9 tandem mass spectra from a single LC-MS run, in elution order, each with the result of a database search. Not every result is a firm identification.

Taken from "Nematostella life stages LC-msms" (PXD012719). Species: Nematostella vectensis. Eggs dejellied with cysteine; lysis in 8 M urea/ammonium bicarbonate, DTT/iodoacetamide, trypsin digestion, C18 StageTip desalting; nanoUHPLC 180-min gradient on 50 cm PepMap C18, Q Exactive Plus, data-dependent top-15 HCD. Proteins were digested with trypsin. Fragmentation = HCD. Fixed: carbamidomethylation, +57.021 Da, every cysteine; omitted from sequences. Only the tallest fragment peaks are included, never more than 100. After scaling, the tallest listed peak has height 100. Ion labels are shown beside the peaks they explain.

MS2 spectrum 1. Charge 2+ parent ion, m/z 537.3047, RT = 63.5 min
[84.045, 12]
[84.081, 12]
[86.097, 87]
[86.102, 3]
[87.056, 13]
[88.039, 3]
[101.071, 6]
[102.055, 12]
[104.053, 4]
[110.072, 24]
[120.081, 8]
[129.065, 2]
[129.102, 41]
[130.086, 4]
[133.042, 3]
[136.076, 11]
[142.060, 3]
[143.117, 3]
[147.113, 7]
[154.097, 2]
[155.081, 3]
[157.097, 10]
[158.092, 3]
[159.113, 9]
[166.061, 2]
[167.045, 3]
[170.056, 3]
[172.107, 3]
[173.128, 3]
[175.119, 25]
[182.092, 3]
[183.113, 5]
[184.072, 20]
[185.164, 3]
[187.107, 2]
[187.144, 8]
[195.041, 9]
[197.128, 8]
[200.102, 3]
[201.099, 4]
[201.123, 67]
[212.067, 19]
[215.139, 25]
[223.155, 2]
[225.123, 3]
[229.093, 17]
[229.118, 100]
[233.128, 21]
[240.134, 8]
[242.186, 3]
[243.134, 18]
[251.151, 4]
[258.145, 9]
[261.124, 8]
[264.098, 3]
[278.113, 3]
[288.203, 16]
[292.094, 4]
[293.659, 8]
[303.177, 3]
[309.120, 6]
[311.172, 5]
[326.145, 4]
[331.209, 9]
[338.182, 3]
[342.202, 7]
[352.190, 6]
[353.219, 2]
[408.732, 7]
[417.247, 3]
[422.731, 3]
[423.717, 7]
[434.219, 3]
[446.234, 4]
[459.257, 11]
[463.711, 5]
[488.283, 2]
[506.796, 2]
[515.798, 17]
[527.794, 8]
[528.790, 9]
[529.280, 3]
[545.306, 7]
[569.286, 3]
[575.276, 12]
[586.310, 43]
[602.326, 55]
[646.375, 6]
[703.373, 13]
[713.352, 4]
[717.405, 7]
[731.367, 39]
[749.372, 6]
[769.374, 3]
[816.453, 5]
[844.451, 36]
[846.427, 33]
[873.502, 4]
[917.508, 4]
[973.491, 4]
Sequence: not identified
Neutral mass: 1072.595 Da

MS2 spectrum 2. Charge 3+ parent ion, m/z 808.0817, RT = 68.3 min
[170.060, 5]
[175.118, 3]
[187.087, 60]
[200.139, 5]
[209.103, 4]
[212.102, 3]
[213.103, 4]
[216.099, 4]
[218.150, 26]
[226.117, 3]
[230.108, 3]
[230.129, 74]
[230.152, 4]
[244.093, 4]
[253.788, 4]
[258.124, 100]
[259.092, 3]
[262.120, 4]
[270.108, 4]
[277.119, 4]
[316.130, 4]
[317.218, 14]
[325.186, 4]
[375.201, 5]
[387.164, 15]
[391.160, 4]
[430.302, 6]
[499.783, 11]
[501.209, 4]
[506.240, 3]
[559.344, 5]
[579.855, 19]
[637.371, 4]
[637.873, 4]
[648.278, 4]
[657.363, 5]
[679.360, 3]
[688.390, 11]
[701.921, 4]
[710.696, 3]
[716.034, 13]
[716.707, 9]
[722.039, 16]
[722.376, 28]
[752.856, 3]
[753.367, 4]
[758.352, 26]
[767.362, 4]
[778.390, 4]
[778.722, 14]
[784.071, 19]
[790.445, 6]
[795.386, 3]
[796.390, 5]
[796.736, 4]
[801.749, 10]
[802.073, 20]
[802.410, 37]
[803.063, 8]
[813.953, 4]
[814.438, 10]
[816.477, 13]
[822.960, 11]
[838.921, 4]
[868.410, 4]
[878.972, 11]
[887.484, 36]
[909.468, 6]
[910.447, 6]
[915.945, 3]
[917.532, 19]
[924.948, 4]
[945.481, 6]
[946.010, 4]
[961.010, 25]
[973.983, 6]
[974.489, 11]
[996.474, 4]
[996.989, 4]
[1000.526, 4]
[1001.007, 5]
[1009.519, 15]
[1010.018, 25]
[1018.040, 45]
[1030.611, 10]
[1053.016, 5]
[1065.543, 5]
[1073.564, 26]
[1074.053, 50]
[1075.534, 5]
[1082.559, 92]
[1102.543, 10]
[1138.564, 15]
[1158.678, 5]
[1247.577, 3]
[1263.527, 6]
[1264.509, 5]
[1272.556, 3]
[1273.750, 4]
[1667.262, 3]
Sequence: not identified
Neutral mass: 2421.223 Da

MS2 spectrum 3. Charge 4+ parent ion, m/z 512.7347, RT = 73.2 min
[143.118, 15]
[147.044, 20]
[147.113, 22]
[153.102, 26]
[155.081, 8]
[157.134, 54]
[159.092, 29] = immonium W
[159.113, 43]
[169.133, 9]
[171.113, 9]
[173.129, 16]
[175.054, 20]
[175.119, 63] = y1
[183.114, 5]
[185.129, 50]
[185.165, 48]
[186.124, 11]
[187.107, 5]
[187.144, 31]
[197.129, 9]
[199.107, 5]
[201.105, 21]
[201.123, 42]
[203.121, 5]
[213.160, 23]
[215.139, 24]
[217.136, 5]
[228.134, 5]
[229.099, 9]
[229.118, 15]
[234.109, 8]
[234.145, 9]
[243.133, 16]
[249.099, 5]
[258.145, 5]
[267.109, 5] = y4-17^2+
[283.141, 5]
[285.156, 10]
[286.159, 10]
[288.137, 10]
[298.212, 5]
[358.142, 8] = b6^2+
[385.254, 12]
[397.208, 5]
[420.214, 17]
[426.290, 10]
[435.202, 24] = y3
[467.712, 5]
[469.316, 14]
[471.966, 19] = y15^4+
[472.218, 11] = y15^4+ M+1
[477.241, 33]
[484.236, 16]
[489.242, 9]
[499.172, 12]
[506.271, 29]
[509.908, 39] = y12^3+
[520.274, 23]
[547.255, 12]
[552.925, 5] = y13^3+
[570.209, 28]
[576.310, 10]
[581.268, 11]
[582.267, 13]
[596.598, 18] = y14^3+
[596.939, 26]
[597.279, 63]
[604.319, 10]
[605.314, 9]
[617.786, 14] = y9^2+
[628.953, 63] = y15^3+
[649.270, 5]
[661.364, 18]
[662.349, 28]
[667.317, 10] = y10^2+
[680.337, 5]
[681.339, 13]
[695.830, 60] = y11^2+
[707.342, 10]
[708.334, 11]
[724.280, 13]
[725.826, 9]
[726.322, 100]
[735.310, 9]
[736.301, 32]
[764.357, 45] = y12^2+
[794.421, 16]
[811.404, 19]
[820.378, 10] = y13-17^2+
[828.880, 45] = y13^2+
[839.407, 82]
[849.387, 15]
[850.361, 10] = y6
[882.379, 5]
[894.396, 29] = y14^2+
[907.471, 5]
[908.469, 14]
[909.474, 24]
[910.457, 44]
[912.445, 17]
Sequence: YPMEHGVIRDWNDMER (confidence 95%)
Modified residues: none
Molecular formula: C88H130N26O27S2
Monoisotopic mass: 2046.9040 Da
Explained intensity: 25%
Bond coverage: 10 of 15
Source protein: Beta-centractin (NEMVEDRAFT_v1g159077, A7RID7)
Protein's organism: Nematostella vectensis
Neutral mass: 2046.910 Da

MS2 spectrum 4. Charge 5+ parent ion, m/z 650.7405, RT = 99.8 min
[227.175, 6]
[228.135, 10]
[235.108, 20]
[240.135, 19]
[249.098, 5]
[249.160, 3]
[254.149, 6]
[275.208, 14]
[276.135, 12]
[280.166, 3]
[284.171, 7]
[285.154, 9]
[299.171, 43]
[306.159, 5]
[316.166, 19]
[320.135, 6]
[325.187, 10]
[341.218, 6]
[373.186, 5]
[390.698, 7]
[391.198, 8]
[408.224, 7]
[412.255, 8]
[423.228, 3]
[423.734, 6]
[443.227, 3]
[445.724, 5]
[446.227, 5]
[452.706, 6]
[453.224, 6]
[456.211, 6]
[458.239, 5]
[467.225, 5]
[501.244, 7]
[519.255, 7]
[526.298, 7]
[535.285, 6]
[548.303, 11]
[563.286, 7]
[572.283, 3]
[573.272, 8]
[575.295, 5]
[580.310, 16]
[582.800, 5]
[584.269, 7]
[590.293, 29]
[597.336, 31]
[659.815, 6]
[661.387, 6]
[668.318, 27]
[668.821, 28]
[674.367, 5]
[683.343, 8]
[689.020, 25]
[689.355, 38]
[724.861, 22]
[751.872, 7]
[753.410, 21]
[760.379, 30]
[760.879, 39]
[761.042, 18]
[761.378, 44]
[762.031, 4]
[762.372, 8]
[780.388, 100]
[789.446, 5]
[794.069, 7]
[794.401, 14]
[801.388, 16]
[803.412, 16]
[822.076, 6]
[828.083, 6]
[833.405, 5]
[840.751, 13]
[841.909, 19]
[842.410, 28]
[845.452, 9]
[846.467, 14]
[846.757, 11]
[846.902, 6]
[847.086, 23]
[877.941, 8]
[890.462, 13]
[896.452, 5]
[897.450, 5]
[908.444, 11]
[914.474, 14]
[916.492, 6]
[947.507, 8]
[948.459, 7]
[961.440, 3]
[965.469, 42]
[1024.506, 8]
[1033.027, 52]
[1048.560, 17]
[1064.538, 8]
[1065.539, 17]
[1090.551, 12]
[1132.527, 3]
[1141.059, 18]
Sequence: unidentified
Neutral mass: 3248.666 Da

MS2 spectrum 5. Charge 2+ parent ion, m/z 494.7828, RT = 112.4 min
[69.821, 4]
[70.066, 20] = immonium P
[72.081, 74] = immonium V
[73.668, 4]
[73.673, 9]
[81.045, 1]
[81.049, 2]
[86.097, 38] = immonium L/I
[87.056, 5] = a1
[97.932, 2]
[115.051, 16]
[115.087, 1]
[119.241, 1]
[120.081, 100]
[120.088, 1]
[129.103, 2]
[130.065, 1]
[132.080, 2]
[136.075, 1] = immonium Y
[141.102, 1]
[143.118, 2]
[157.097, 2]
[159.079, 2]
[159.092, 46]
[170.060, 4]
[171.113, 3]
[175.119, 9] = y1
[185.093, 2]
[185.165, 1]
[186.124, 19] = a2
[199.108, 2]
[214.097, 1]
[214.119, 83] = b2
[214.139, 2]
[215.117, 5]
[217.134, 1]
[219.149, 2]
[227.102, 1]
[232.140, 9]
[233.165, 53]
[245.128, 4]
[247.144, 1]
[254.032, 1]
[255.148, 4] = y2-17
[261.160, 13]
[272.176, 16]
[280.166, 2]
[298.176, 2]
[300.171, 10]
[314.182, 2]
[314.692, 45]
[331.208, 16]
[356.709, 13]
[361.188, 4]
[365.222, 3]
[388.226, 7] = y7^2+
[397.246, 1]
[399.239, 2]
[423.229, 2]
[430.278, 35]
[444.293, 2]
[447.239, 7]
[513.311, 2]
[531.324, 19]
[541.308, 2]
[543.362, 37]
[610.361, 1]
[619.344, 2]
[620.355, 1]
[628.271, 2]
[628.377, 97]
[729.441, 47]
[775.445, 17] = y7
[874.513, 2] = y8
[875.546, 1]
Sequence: NVIGGYIPR (confidence 45%); none of these (confidence 55%)
Neutral mass: 987.551 Da

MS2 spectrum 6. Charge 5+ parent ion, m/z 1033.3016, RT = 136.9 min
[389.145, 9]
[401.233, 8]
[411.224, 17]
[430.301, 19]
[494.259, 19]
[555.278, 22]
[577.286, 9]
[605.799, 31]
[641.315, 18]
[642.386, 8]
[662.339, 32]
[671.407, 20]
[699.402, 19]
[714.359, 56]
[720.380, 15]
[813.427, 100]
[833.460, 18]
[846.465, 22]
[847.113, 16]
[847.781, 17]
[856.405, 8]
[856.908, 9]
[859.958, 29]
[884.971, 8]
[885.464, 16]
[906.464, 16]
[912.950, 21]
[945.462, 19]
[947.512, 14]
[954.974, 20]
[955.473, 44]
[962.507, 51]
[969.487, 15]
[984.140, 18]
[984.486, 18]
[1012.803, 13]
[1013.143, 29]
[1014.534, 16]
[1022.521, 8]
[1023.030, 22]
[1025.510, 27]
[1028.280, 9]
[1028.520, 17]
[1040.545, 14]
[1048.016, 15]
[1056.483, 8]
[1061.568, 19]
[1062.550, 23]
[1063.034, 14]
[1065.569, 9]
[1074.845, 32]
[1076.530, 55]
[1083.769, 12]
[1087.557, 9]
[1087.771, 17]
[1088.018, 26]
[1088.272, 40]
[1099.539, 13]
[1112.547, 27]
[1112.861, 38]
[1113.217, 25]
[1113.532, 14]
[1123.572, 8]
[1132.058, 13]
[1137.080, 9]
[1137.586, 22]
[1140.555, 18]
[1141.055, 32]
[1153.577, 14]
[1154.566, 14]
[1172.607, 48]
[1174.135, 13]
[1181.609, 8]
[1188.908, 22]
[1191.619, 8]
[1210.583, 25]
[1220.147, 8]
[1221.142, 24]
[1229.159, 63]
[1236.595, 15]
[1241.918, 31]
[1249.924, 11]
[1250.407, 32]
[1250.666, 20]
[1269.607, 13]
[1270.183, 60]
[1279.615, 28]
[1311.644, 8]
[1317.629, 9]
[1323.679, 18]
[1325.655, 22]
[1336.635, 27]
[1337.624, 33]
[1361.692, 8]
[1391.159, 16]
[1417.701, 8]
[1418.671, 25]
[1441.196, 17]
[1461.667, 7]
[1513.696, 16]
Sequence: unknown
Neutral mass: 5161.472 Da

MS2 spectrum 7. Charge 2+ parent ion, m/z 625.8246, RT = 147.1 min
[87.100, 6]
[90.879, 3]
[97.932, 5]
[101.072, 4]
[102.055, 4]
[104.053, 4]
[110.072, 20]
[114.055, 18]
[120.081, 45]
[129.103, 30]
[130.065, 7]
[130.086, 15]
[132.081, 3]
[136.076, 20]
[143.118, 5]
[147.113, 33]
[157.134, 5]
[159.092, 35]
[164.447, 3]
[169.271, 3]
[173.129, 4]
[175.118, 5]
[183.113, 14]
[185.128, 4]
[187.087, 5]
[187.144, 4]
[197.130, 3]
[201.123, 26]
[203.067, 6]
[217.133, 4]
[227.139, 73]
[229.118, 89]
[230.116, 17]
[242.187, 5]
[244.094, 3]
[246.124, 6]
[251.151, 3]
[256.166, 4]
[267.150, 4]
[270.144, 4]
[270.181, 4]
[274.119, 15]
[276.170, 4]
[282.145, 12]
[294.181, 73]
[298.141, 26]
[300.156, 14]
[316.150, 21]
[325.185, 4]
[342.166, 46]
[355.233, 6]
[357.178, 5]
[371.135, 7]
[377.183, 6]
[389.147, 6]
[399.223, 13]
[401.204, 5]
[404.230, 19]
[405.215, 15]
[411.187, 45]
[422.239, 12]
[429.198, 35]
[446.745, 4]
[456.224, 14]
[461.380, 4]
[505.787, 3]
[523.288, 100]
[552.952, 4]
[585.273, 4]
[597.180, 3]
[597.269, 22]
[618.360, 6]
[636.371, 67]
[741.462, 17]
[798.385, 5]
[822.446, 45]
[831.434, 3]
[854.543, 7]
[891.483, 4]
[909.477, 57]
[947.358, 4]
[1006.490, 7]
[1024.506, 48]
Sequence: no peptide assigned
Neutral mass: 1249.635 Da

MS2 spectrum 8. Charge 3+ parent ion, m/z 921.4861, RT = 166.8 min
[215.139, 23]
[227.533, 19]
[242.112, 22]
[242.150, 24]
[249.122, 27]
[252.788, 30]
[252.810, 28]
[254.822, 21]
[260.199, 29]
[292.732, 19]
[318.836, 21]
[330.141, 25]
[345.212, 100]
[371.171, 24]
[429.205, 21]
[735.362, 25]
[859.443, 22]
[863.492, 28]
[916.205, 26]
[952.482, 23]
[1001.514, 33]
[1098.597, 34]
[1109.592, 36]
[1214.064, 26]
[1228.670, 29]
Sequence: unassigned
Neutral mass: 2761.436 Da

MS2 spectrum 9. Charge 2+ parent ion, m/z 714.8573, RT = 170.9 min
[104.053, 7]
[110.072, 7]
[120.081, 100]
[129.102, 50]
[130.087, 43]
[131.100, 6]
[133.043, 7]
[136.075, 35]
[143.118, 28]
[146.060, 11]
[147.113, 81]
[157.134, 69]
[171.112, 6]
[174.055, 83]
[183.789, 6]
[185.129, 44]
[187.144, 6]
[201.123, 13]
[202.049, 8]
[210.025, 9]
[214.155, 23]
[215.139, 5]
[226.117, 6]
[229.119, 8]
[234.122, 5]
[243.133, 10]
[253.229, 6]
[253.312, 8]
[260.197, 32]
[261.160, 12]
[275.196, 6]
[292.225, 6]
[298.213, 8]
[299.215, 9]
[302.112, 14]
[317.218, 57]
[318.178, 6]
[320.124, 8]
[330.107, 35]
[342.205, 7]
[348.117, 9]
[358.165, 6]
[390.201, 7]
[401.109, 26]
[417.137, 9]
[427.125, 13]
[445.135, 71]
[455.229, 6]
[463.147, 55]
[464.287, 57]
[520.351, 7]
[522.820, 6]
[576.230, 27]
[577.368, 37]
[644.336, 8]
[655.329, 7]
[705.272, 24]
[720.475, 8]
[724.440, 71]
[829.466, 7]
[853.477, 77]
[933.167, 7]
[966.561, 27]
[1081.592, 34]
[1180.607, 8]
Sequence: no peptide assigned
Neutral mass: 1427.700 Da